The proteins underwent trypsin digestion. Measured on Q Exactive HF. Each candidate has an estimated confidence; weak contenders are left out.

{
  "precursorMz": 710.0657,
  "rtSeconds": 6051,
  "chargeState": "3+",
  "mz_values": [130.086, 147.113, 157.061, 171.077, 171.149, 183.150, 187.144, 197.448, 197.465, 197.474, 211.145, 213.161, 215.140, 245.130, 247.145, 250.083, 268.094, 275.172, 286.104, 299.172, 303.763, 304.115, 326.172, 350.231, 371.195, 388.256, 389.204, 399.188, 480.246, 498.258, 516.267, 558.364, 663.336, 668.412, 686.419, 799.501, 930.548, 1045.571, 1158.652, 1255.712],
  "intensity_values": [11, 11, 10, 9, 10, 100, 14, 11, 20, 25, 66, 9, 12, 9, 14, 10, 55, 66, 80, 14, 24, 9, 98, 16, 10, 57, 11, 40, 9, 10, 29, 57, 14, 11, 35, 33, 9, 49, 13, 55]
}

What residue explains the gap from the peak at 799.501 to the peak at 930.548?
The gap comes to 131.047. The residue that fits is methionine (M), residue mass 131.040.

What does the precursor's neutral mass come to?
2127.175 Da, obtained as 3 × (m/z − 1.00728).

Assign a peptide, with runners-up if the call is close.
{"N[Deamidated]STIVFPLPIDMLQGIIGAK": "very likely"}

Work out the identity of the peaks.
130.086 y1-NH3, 147.113 y1, 183.150 int(PL-CO), 187.144 int(TI-CO), 211.145 int(PL), 213.161 int(IV), 215.140 int(TI), 245.130 int(FP), 247.145 int(VF), 275.172 y3, 286.104 b3-H2O, 299.172 int(LQG), 304.115 b3, 326.172 int(PID), 388.256 y4, 399.188 b4-H2O, 498.258 b5-H2O, 516.267 b5, 558.364 y6, 663.336 b6, 686.419 y7, 799.501 y8, 930.548 y9, 1045.571 y10, 1158.652 y11, 1255.712 y12

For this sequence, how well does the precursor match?
The calculated m/z comes out at 710.0623, for an error of +4.8 ppm.

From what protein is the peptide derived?
Stomatin (STOM, F6RA08), residues 264 to 283.

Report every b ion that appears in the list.
b3, b5 and b6.

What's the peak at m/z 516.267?
Ion b5 is the peak at m/z 516.267: the first 5 residues (NSTIV), charge 1+.